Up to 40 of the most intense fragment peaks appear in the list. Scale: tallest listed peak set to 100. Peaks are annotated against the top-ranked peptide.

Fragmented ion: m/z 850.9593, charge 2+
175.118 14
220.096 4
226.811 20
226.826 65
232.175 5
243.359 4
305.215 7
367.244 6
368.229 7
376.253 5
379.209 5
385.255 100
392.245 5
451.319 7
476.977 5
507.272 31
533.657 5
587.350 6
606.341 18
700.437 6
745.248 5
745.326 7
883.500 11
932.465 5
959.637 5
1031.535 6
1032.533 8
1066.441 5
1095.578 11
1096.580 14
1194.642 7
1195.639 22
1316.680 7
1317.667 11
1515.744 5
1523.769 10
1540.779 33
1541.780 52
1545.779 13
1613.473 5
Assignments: 175.118 is y1, 385.255 is y3, 883.500 is y8, 1095.578 is y10, 1194.642 is y11, 392.245 is b1, 507.272 is b2, 606.341 is b3, 932.465 is b6, 1031.535 is b7, 1316.680 is b10, 367.244 is y3-H2O, 368.229 is y3-NH3, 305.215 is whole tag, 1032.533 is b7 isotope, 1096.580 is y10 isotope
Rank 1: [+304.2071]-SDVPDNVIGDPLR (confident, 99%)
Modifications: a TMTpro tag on the N-terminus | Molecular formula: C67[13C]7H122N18[15N]2O25 | Theoretical neutral mass: 1699.9066 Da | Error: -1.5 ppm | Intensity explained: 45% | Precursor neutral mass: 1699.904 Da | Order not fixed by the main ion series: P4-D5, I8-D10, P11-L12

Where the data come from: Proteolysis was carried out with trypsin. Acquisition was done on Orbitrap Fusion Lumos.